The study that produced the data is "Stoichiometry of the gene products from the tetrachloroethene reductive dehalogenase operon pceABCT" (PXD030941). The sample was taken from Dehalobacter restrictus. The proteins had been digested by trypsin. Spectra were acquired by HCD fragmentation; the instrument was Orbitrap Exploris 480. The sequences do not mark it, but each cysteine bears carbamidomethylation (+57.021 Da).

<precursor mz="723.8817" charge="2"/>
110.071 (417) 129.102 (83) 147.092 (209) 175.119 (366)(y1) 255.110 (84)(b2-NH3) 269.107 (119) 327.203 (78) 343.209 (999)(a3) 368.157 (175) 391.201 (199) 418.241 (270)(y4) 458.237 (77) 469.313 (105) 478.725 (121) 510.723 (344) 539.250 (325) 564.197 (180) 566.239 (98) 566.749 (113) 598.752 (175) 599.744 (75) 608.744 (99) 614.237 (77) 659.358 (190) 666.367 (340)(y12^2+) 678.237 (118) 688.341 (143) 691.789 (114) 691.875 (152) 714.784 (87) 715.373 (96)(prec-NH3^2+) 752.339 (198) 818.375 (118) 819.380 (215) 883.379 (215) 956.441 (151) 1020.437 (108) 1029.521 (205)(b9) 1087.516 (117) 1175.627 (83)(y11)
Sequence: DRVVTLTEN(+0.98)GVSR (0.75)